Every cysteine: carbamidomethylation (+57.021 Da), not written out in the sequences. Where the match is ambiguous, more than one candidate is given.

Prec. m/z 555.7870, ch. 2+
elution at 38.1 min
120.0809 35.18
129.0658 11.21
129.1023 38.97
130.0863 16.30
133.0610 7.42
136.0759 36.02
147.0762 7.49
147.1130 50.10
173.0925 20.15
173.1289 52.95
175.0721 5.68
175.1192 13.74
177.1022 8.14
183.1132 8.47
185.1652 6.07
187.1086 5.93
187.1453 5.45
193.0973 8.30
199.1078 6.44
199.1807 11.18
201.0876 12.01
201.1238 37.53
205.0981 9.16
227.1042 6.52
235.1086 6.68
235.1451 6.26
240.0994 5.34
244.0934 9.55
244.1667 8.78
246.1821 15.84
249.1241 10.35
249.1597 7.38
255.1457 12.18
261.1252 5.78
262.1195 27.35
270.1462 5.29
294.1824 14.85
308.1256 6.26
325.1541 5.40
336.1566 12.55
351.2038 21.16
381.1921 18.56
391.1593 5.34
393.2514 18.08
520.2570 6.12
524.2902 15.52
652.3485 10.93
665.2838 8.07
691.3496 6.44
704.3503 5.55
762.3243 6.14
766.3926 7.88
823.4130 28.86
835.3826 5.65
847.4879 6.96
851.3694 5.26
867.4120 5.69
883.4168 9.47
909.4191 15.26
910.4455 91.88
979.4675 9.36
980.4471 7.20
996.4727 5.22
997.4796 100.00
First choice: ISSGNQMFVK
Probability correct: 99%
Not ruled out: none
Modified residues: none
Theoretical neutral mass: 1109.5539 Da
Cleavages seen: 9 of 9
Measured neutral mass: 1109.559 Da
Order not fixed by the main ion series: none
Matched peaks:
120.0809 35.18 imm(F)
129.0658 11.21 ?
129.1023 38.97 y1-H2O
130.0863 16.30 y1-NH3
133.0610 7.42 ?
136.0759 36.02 ?
147.0762 7.49 int(SS-CO)
147.1130 50.10 y1
173.0925 20.15 ?
173.1289 52.95 a2
175.0721 5.68 int(SS)
175.1192 13.74 ?
177.1022 8.14 ?
183.1132 8.47 b2-H2O
185.1652 6.07 ?
187.1086 5.93 ?
187.1453 5.45 ?
193.0973 8.30 ?
199.1078 6.44 ?
199.1807 11.18 ?
201.0876 12.01 ?
201.1238 37.53 b2
205.0981 9.16 ?
227.1042 6.52 ?
235.1086 6.68 ?
235.1451 6.26 ?
240.0994 5.34 ?
244.0934 9.55 ?
244.1667 8.78 ?
246.1821 15.84 y2
249.1241 10.35 ?
249.1597 7.38 ?
255.1457 12.18 ?
261.1252 5.78 ?
262.1195 27.35 ?
270.1462 5.29 b3-H2O
294.1824 14.85 ?
308.1256 6.26 ?
325.1541 5.40 ?
336.1566 12.55 ?
351.2038 21.16 ?
381.1921 18.56 ?
391.1593 5.34 ?
393.2514 18.08 y3
520.2570 6.12 ?
524.2902 15.52 y4
652.3485 10.93 y5
665.2838 8.07 ?
691.3496 6.44 ?
704.3503 5.55 ?
762.3243 6.14 ?
766.3926 7.88 y6
823.4130 28.86 y7
835.3826 5.65 ?
847.4879 6.96 ?
851.3694 5.26 ?
867.4120 5.69 ?
883.4168 9.47 ?
909.4191 15.26 ?
910.4455 91.88 y8
979.4675 9.36 y9-H2O
980.4471 7.20 y9-NH3
996.4727 5.22 ?
997.4796 100.00 y9

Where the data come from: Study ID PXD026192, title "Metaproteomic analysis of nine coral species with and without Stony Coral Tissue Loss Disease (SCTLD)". Sample conditions: organism: Diploria labyrinthiformis; material: coral nubbin (tissue with skeleton). enzyme=trypsin. The experiment used Orbitrap Fusion Lumos as its mass spectrometer.